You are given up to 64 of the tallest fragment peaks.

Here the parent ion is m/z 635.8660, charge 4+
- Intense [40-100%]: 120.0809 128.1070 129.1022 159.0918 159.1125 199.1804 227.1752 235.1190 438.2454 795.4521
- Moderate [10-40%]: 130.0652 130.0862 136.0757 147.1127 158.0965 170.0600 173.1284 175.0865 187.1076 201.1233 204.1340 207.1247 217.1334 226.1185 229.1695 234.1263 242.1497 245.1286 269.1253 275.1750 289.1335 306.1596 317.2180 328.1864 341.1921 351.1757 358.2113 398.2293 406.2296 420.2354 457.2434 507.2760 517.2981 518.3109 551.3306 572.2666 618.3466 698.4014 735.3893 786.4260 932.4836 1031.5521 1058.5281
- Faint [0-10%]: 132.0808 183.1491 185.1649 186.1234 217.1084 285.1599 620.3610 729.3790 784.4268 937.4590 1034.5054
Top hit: IIIQTM[+15.9949]PIHAVAQSLIPFLPHGK
How sure: 90%
Chemical formula: C119H194N30O29S; Mass error: +0.0 ppm; Bond coverage: 8 of 22; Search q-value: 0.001; Protein: TIGR00266 family protein (TDE_0845, Q73PF4); Organism: Treponema denticola; Neutral mass: 2539.435 Da
Peaks accounted for:
120.0809 immonium F
129.1022 y1-H2O+
130.0862 y1-NH3+
147.1127 y1+
186.1234 y2-H2O+
187.1076 y2-NH3+
199.1804 a2+
204.1340 y2+
227.1752 b2+
242.1497 int. AVA
341.1921 y3+
358.2113 int. IPF
398.2293 y7++
420.2354 y4-H2O+
438.2454 y4+
518.3109 int. PIHAV
551.3306 y5+
698.4014 y6+
795.4521 y7+

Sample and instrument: Biological source: Treponema denticola ATCC 35405. The sample: strain: ATCC 35405. Proteolysis was carried out with trypsin. The instrument used was Q Exactive.